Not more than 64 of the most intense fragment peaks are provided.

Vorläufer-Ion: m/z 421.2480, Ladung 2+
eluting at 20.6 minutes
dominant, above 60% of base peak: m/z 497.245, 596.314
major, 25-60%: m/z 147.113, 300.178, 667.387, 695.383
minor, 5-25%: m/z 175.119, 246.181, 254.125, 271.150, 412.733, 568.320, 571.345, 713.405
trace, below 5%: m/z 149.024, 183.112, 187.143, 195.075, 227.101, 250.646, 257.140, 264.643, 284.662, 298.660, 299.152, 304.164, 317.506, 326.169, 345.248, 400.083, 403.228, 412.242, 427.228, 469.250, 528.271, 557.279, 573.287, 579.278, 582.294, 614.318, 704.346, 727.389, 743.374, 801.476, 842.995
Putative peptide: NRPEVVK (fairly confident)
PTMs: none
Molecular formula: C36H64N12O11
Theoretical neutral mass: 840.4818 Da
Error: -0.4 ppm
Share of listed intensity explained: 80%
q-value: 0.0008
Measured neutral mass: 840.481 Da
Order taken from the database: N1-R2, P3-E4
Peak identities:
y1 147.113
int(PE) 227.101
y2 246.181
b2-NH3 254.125
b2 271.150
b5++ 298.660
int(PEV) 326.169
y3 345.248
prec-H2O++ 412.242
prec-NH3++ 412.733
a4 469.250
b4 497.245
a5 568.320
y5 571.345
b5 596.314
a6 667.387
b6 695.383

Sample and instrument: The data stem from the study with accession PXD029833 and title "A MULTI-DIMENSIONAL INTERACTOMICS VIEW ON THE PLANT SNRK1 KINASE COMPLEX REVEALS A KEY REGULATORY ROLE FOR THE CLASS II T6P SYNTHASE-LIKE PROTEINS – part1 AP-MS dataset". The analysed material came from Arabidopsis thaliana. GSrhino tag affinity purification on IgG magnetic beads from total protein extracts (some with DSP cross-linking or digitonin, or TAP), on-bead or in-solution Trypsin/Lys-C digestion, label-free LC-MS/MS on LTQ Orbitrap Velos or Q Exactive. Protease used: trypsin.